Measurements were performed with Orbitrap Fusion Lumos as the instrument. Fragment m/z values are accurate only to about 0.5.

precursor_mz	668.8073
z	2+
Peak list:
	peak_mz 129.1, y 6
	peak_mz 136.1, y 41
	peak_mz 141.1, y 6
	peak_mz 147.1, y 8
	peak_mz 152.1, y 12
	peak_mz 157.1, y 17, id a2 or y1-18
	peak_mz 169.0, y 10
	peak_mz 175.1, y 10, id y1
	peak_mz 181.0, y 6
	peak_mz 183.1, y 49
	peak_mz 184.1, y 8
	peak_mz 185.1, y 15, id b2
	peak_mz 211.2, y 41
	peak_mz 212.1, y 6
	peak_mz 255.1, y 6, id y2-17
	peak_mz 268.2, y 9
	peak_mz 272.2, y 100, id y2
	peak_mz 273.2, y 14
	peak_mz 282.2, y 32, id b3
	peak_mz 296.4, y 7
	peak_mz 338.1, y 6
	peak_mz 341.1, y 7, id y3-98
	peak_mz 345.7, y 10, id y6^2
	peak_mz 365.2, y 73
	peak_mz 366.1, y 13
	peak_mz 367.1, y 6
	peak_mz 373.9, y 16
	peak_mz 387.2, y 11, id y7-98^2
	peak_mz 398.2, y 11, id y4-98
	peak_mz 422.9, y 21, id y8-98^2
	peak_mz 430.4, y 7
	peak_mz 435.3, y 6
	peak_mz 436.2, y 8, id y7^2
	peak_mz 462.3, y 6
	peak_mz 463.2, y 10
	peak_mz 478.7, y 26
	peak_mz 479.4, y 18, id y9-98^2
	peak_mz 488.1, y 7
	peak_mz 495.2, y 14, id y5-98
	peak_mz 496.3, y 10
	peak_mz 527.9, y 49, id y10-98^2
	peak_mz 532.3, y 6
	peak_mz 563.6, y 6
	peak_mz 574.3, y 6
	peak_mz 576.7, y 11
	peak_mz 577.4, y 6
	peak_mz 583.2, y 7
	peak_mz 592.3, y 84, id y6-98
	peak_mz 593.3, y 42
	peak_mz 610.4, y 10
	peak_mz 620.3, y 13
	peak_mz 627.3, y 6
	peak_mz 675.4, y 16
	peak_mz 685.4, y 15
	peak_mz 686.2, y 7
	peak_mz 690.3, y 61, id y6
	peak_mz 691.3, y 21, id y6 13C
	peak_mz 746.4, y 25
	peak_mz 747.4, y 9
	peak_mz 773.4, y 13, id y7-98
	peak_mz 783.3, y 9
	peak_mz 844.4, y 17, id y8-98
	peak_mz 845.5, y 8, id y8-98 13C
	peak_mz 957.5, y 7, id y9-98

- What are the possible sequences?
  LAPLAT[+79.9663]PPGS[+79.9663]PR (0.99)

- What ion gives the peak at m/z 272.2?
  That peak, m/z 272.2, is y2: the last 2 residues (PR), charge 1+.

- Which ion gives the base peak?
  m/z 272.2 corresponds to y2, i.e. the last 2 residues (PR), charge 1+.